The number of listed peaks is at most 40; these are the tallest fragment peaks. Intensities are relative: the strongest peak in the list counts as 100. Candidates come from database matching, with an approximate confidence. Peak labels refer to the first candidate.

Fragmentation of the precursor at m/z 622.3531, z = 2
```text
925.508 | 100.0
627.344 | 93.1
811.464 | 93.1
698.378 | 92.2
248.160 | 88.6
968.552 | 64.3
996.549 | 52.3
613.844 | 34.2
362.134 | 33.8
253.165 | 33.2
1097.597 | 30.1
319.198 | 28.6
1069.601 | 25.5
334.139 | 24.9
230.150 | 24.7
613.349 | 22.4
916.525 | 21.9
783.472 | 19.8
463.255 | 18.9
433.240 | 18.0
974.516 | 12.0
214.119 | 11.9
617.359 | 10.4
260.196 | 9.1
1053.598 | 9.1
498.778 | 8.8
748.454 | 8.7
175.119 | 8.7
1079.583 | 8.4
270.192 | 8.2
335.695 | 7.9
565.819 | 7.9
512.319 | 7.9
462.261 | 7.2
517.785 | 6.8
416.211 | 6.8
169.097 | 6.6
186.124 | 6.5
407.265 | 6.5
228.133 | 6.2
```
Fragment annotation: 248.160: y2 +TK, 319.198: y3 +A, 433.240: y4 +N, 617.359: y6 +AI, 974.516: y9 +LED, 565.819: y10++ +R, 270.192: b2 +LR, 512.319: b4 +LE, 627.344: b5 +D, 698.378: b6 +A, 811.464: b7 +I, 925.508: b8 +N, 463.255: b8++, 996.549: b9 +A, 498.778: b9++, 1097.597: b10 +T, 230.150: y2-H2O, 416.211: y4-NH3, 253.165: b2-NH3, 1079.583: b10-H2O, 783.472: a7, 968.552: a9, 1069.601: a10, 613.349: p-H2O++, 613.844: p-NH3++, 228.133: internal IN
ID: LRLEDAINATK
P(correct): 35%
Other contenders: LRIEDALNATK, probability 35%; LRLEDALNATK, probability 25%

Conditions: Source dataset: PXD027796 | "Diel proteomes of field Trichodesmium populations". Conditions of this sample: organism: Trichodesmium; material: colonies of mixed morphology; setting: open ocean surface, subtropical Atlantic; extract: SDS protein extract, tryptic digest. Digestion enzyme: trypsin. Recorded on Q Exactive HF.